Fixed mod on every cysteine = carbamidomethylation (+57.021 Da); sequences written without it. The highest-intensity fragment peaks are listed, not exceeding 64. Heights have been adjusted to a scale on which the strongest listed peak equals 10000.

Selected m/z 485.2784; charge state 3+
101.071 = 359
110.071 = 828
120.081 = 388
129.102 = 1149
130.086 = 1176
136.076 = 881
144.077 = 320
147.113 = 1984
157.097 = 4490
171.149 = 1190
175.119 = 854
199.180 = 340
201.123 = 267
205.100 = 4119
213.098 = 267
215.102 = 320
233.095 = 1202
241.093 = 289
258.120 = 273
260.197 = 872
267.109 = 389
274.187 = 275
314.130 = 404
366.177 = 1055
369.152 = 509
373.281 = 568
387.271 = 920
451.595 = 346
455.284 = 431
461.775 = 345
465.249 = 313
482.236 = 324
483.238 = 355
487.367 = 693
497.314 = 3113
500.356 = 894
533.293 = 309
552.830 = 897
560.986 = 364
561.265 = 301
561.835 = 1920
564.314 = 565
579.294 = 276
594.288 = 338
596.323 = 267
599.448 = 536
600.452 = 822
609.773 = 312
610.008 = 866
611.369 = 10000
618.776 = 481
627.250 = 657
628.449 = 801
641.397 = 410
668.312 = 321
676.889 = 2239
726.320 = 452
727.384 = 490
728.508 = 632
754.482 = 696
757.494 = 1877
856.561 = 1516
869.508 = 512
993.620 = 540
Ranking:
#1 TMVEHVEKILVR, 99%
PTMs: none | Explained intensity: 55% | Backbone bonds with an ion: 11 of 11 | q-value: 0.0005 | Organism: Caenorhabditis elegans | Order taken from the database: none
Annotated peaks: 175.119 y1 | 274.187 y2 | 387.271 y3 | 500.356 y4 | 628.449 y5 | 757.494 y6 | 856.561 y7 | 993.620 y8 | 497.314 y8²⁺ | 561.835 y9²⁺ | 611.369 y10²⁺ | 676.889 y11²⁺ | 451.595 y11³⁺ | 233.095 b2 | 552.830 y9-H2O²⁺ | 205.100 a2 | 267.109 internal-EH | 366.177 internal-VEH | 465.249 internal-VEHV | 110.071 imm(H)

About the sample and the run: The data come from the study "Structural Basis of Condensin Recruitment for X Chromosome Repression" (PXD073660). The sample derives from Caenorhabditis elegans. Sample conditions: treatment: BS3 cross-linking; dose: 0.5 mM BS3; extract: in-gel trypsin digest of cross-linked bands. Enzymatic digestion was performed using trypsin. Mass spectrometer: Orbitrap Ascend.